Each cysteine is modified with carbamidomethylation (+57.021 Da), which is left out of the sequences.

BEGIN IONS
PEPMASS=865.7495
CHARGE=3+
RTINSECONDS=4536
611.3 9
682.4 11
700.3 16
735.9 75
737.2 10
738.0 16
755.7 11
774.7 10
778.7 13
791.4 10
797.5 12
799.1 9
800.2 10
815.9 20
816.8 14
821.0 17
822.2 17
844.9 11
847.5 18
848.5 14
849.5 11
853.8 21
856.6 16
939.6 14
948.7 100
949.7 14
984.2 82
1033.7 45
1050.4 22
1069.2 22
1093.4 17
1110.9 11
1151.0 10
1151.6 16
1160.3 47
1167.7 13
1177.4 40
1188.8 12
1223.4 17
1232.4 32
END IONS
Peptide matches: {"EISEAVAPGTRFPLESAHDPDVGSN": 0.99}
Formula: C111H171N31O41
Precursor mass error: +0.7 ppm
Cleavages seen: 11 of 24
Protein: Protocadherin gamma-C3 (PCDHGC3, Q9UN70)
Protein positions: 143-167
Protein's organism: Homo sapiens
Termini: one end was not made by the enzyme
Order taken from the database: E1-I2, S3-E4, G9-T10, R11-D21
What each peak is: y18++ = 948.7; y19++ = 984.2; b22++ = 1160.3; y20++ = 1033.7; y23++ = 1177.4; b24++ = 1232.4; y21++ = 1069.2; y15++ = 821.0; b7 = 700.3; b23++ = 1188.8; b8 = 797.5; b21++ = 1110.9; b7-H2O = 682.4; b6-H2O = 611.3

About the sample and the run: Species sampled: Homo sapiens. Recorded for this sample: method: Orbitrap Fusion Lumos, chymotrypsin digest, CID. Protein cleavage by chymotrypsin. MS2 fragmentation method: CID. Fragment m/z values are accurate only to about 0.5.